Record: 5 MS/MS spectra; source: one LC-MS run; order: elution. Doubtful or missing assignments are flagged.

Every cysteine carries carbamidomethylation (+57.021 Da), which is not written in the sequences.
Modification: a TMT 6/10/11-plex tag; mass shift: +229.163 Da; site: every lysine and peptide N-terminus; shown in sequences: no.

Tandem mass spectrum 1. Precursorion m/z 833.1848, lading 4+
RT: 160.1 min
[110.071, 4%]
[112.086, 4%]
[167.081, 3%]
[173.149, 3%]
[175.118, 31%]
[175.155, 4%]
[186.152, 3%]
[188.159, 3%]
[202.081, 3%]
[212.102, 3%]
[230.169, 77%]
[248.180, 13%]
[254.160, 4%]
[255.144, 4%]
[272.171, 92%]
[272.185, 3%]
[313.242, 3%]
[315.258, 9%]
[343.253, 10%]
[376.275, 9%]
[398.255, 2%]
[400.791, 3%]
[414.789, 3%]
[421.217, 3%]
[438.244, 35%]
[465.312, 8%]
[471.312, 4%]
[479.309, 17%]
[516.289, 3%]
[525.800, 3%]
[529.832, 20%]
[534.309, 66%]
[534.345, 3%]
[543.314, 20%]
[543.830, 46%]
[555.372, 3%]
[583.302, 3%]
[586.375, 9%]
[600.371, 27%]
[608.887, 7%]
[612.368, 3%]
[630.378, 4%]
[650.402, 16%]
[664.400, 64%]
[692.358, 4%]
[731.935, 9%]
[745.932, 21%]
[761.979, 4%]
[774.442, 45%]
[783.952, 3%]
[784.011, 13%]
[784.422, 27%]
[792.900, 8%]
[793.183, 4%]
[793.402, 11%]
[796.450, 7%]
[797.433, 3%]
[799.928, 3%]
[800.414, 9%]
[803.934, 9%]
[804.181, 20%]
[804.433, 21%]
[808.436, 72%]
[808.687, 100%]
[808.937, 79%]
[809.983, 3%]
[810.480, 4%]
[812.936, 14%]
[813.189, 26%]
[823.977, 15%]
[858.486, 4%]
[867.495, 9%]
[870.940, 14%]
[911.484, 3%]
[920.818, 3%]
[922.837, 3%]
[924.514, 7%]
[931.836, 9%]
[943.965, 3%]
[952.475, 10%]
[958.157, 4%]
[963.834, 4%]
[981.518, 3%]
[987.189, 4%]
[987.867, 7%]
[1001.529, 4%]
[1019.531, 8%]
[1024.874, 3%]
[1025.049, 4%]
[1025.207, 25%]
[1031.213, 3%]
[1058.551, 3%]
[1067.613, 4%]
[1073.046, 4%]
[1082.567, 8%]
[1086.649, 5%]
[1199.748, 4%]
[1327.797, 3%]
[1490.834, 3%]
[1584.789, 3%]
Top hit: IQKEELQYGVSNSNDGTNKPS(ph)PR at M+1 (99%)
Chemical formula: C131[13C]12H234N36[15N]3O49P
Calculated monoisotopic mass: 3327.7069 Da
Measured neutral mass: 3328.710 Da (M+1 peak)
Identified fragments:
* 112.09 = imm. R-NH3
* 175.12 = y1
* 202.08 = int(SN)
* 230.17 = cleaved tag
* 254.16 = y2-H2O
* 255.14 = y2-NH3
* 272.17 = y2
* 315.26 = a1
* 343.25 = b1
* 398.26 = y5-H3PO4++
* 414.79 = b3++
* 438.24 = y4-H3PO4
* 471.31 = b2
* 479.31 = b4++
* 534.31 = y8-H3PO4++
* 543.83 = b5++
* 583.30 = y8++
* 600.37 = b6++
* 630.38 = int(GTNK)
* 664.40 = b7++
* 692.36 = y11-H3PO4++
* 745.93 = b8++
* 774.44 = b9++
* 792.90 = y13-H3PO4++
* 793.40 = y13-H3PO4++ M+1
* 808.44 = prec-H3PO4++++
* 808.69 = prec-H3PO4++++ M+1
* 808.94 = prec-H3PO4++++ M+2
* 823.98 = b10++
* 858.49 = b11-H2O++
* 867.50 = b11++
* 870.94 = y15-H3PO4++
* 924.51 = b12++
* 931.84 = b19+++
* 952.48 = y16-H3PO4++
* 1025.05 = b14++
* 1067.61 = y8-H3PO4
* 1073.05 = y18-H3PO4++
* 1082.57 = b15++
* 1086.65 = b5
* 1327.80 = b7
* 1584.79 = y13-H3PO4

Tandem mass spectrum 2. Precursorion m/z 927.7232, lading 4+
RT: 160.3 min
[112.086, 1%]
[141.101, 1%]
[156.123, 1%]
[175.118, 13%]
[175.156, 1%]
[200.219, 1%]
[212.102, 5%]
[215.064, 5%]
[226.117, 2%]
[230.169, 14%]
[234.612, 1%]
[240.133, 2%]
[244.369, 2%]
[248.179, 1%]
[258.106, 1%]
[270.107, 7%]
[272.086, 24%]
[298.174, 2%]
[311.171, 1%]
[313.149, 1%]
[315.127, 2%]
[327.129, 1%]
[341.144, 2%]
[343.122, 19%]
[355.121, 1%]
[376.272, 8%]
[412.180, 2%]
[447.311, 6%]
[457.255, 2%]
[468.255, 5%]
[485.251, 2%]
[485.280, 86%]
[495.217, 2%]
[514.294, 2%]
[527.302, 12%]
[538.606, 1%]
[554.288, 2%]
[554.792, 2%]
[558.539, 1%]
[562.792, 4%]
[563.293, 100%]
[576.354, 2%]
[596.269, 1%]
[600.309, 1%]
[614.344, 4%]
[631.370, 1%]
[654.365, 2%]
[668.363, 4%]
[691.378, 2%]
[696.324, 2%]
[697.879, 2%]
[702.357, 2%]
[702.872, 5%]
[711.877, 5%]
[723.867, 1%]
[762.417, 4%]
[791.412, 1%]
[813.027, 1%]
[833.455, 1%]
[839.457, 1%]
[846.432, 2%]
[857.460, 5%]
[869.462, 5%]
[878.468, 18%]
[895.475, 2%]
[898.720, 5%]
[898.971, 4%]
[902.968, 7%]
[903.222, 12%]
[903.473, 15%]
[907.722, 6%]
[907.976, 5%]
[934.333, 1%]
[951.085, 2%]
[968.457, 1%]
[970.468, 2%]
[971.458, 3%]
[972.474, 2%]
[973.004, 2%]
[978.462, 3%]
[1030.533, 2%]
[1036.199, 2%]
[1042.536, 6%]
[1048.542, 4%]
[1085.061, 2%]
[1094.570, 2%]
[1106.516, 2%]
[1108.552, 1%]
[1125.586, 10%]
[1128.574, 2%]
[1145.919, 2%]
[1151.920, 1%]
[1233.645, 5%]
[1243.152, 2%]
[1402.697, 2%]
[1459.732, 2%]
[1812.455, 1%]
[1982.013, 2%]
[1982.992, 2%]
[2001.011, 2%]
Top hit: SSARPGAGPDPLS(ph)PQSSTQKLQYNTDPNVR at M+1 (50%); SSARPGAGPDPLSPQSS(ph)TQKLQYNTDPNVR at M+1 (25%); SSARPGAGPDPLSPQS(ph)STQKLQYNTDPNVR at M+1 (10%)
The doubt is over which residue is modified.
Measured neutral mass: 3706.864 Da (M+1 peak)
Identified fragments for the leading candidate:
* 112.09 = imm. R-NH3
* 175.12 = y1
* 212.10 = int(PN)
* 226.12 = int(PQ)
* 230.17 = cleaved tag
* 270.11 = int(GPD)
* 311.17 = int(PNV)
* 313.15 = int(PQS)
* 327.13 = int(DPN)
* 341.14 = int(AGPD)
* 457.26 = b8++
* 468.26 = y4-NH3
* 485.28 = y4
* 495.22 = int(PGAGPD)
* 554.29 = b10-H2O++
* 554.79 = b10-H2O++ M+1
* 563.29 = b10++
* 600.31 = y5
* 614.34 = b4-NH3
* 631.37 = b4
* 668.36 = b12++
* 702.87 = b13-H3PO4++
* 839.46 = b7-NH3
* 902.97 = prec-H3PO4++++
* 903.22 = prec-H3PO4++++ M+1
* 903.47 = prec-H3PO4++++ M+2
* 978.46 = y8
* 1094.57 = y17-NH3++
* 1106.52 = y9
* 1108.55 = b10-NH3
* 1125.59 = b10

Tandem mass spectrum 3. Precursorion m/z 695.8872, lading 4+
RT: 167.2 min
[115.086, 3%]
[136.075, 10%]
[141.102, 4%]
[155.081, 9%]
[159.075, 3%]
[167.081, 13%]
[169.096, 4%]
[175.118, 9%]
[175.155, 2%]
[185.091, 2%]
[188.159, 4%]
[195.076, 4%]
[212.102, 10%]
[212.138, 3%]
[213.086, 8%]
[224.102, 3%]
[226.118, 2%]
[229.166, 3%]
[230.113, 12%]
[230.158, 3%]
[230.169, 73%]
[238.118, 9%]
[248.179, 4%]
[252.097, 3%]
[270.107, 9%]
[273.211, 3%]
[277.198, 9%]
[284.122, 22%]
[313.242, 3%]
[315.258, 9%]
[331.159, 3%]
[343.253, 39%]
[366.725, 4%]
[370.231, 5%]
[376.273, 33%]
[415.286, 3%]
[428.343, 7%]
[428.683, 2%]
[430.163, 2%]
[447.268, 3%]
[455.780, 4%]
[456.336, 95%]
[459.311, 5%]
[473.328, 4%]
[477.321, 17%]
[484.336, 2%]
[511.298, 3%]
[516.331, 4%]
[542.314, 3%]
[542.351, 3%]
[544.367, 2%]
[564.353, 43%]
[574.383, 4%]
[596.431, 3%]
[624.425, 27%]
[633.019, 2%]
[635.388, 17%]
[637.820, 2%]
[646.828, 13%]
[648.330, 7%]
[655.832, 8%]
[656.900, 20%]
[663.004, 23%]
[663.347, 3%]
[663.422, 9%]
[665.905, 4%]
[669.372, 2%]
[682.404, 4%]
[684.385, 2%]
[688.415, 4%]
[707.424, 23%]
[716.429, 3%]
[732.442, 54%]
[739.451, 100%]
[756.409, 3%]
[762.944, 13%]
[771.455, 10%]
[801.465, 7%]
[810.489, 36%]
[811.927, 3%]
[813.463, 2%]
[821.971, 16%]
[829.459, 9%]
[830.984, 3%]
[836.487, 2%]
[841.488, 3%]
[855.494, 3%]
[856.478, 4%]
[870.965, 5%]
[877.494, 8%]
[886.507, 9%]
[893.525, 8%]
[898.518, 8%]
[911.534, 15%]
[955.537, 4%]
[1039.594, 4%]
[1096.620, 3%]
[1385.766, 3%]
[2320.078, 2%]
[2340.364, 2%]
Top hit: ILPADATQTQTKGPS(ph)PASTK at M+1 (98%)
Chemical formula: C110[13C]12H207N27[15N]3O40P
Calculated monoisotopic mass: 2778.5137 Da
Measured neutral mass: 2779.520 Da (M+1 peak)
Identified fragments:
* 141.10 = int(PA-CO)
* 155.08 = int(GP)
* 159.08 = int(AS)
* 169.10 = int(PA)
* 212.10 = int(TQ-H2O)
* 230.11 = int(TQ)
* 230.16 = y2-H2O++
* 230.17 = cleaved tag
* 284.12 = int(PAD)
* 315.26 = a1
* 331.16 = int(TQT)
* 343.25 = b1
* 366.73 = y5++
* 376.27 = y1
* 415.29 = int(KG)
* 428.34 = a2
* 456.34 = b2
* 459.31 = y2-H2O
* 477.32 = y2
* 516.33 = int(TKG)
* 564.35 = y3
* 596.43 = a4
* 624.43 = b4
* 635.39 = y4
* 656.90 = y9-H3PO4++
* 688.42 = int(TQTK)
* 707.42 = y10-H3PO4++
* 732.44 = y5
* 739.45 = b5
* 756.41 = y10++
* 771.46 = y11-H3PO4++
* 801.47 = y6-H3PO4
* 810.49 = b6
* 811.93 = y11-NH3++
* 821.97 = y12-H3PO4++
* 855.49 = b12-NH3++
* 870.97 = y12++
* 893.53 = b7-H2O
* 898.52 = y7-H3PO4
* 911.53 = b7
* 955.54 = y8-H3PO4
* 1039.59 = b8

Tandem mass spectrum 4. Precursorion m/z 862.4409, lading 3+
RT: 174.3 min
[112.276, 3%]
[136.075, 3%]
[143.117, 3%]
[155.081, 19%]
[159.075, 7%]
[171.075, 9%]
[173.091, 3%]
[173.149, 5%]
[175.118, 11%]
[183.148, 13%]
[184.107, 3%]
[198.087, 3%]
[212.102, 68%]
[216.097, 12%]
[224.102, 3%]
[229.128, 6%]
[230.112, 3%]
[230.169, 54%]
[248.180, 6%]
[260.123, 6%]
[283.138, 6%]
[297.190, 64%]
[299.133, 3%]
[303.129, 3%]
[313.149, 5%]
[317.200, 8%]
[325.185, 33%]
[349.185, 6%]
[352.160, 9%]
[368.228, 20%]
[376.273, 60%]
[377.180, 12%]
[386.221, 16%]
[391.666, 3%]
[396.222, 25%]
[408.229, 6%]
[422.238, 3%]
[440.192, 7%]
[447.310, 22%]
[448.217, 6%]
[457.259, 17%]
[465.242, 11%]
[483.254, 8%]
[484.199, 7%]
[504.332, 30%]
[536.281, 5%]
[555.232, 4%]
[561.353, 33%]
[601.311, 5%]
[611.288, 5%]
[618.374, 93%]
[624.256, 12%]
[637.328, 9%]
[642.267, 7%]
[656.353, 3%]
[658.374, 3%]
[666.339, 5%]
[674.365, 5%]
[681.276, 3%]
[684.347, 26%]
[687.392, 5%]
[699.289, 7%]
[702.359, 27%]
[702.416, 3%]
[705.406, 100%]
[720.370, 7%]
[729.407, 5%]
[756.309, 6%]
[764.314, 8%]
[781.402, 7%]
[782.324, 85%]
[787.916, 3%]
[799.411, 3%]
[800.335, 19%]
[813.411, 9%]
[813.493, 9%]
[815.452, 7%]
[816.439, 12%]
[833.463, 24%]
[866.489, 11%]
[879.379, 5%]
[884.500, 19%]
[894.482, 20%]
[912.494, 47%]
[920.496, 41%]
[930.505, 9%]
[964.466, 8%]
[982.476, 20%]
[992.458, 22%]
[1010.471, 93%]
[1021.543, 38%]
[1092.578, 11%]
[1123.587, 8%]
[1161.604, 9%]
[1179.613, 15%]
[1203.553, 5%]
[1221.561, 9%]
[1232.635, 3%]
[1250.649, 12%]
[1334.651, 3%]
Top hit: SS(ph)ASGTPLPGGIASATSQSGGGAK at M+1 (98%)
Chemical formula: C99[13C]8H181N28[15N]2O41P
Calculated monoisotopic mass: 2583.2947 Da
Measured neutral mass: 2584.301 Da (M+1 peak)
Identified fragments:
* 155.08 = int(PG)
* 159.08 = int(AS)
* 173.09 = int(AT)
* 198.09 = int(SQ-H2O)
* 212.10 = int(PGG)
* 216.10 = int(SQ)
* 230.11 = int(ASA)
* 230.17 = cleaved tag
* 260.12 = int(SAT)
* 303.13 = int(SQS)
* 317.20 = b1
* 325.19 = int(LPGG)
* 376.27 = y1
* 386.22 = b2-H3PO4
* 396.22 = int(PGGIA)
* 408.23 = y7-H2O++
* 422.24 = int(PLPGG)
* 447.31 = y2
* 457.26 = b3-H3PO4
* 483.25 = int(PGGIAS)
* 484.20 = b2
* 504.33 = y3
* 555.23 = b3
* 561.35 = y4
* 601.31 = b5-H3PO4
* 618.37 = y5
* 624.26 = b4-H2O
* 642.27 = b4
* 681.28 = b5-H2O
* 687.39 = y6-H2O
* 699.29 = b5
* 702.36 = b6-H3PO4
* 705.41 = y6
* 782.32 = b6-H2O
* 787.92 = y16++
* 799.41 = b7-H3PO4
* 800.34 = b6
* 815.45 = y7-H2O
* 816.44 = y7-NH3
* 833.46 = y7
* 879.38 = b7-H2O
* 912.49 = b8-H3PO4
* 920.50 = y8
* 982.48 = a8
* 992.46 = b8-H2O
* 1010.47 = b8
* 1021.54 = y9
* 1092.58 = y10
* 1123.59 = b11-H3PO4
* 1161.60 = y11-H2O
* 1179.61 = y11
* 1203.55 = b11-H2O
* 1221.56 = b11
* 1232.64 = y12-H2O
* 1250.65 = y12
* 1334.65 = b12

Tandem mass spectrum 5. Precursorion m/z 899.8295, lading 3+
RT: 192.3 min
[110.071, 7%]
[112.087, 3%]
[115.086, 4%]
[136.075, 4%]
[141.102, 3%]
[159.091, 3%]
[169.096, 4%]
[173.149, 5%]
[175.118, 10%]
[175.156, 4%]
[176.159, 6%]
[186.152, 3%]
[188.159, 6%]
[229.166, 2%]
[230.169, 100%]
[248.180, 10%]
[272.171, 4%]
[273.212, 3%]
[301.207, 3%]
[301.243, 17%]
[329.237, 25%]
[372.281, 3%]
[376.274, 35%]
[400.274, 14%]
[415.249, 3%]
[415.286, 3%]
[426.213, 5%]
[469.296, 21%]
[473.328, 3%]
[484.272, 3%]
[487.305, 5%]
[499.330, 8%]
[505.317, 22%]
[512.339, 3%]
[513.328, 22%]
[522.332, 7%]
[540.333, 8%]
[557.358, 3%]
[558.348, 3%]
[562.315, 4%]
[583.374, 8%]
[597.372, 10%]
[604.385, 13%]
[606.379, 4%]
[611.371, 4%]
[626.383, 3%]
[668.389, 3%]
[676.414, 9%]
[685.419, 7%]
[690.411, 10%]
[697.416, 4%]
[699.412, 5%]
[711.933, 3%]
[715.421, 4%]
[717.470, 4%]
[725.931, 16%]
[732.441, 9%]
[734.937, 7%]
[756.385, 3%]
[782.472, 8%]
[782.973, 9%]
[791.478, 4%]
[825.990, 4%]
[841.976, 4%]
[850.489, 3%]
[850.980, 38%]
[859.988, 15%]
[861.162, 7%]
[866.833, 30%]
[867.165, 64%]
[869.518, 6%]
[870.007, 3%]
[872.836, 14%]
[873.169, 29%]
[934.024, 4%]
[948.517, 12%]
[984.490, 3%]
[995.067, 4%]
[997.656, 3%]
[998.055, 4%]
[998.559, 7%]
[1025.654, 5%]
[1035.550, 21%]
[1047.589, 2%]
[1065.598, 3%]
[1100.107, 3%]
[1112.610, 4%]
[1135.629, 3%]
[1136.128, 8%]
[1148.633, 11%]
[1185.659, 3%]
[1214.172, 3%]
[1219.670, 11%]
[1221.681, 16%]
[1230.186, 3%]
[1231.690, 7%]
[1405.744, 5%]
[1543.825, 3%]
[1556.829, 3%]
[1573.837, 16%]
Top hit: VAS(ph)AAGKPAWALSSEQVEK at M+1 (99%)
Chemical formula: C109[13C]12H198N26[15N]3O37P
Calculated monoisotopic mass: 2695.4555 Da
Measured neutral mass: 2696.467 Da (M+1 peak)
Identified fragments:
* 141.10 = int(PA-CO)
* 159.09 = imm. W
* 169.10 = int(PA)
* 230.17 = cleaved tag
* 301.24 = a1
* 329.24 = b1
* 372.28 = a2
* 376.27 = y1
* 400.27 = b2
* 415.29 = int(GK)
* 426.21 = int(PAWA)
* 469.30 = b3-H3PO4
* 487.31 = y2-H2O
* 505.32 = y2
* 512.34 = int(GKP)
* 513.33 = b7-H3PO4++
* 540.33 = b4-H3PO4
* 557.36 = int(AAGK)
* 562.32 = b7++
* 583.37 = int(AGKP)
* 597.37 = b9-H3PO4++
* 604.39 = y3
* 611.37 = b5-H3PO4
* 668.39 = b6-H3PO4
* 690.41 = b10-H3PO4++
* 715.42 = y4-NH3
* 725.93 = b11-H3PO4++
* 732.44 = y4
* 782.47 = b12-H3PO4++
* 782.97 = b12-H3PO4++ M+1
* 825.99 = b13-H3PO4++
* 866.83 = prec-H3PO4+++
* 867.17 = prec-H3PO4+++ M+1
* 934.02 = b15-H3PO4++
* 948.52 = y6
* 998.06 = b16-H3PO4++
* 998.56 = b16-H3PO4++ M+1
* 1025.65 = b7-H3PO4
* 1035.55 = y7
* 1047.59 = b17-H3PO4++
* 1065.60 = y16++
* 1100.11 = y17-H3PO4++
* 1135.63 = y18-H3PO4++
* 1136.13 = y18-H3PO4++ M+1
* 1148.63 = y8
* 1219.67 = y9
* 1405.74 = y10
* 1573.84 = y12

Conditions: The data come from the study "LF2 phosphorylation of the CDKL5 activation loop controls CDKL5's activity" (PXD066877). Sample organism: Chlamydomonas reinhardtii. The study asks how the kinase CDKL5 (LF5) is activated by LF2 and how its loss changes cilia in Chlamydomonas. Purified flagella from wild type and lf5 mutant cells, along with CDKL5 mutant and rescued strains, were compared by TMT-labelled proteomics and phosphoproteomics. Each run holds a TMT mix of several strains. Experimental condition: method: TMT 6-plex, Q Exactive Plus. Cleaved with trypsin. Fragmentation: HCD.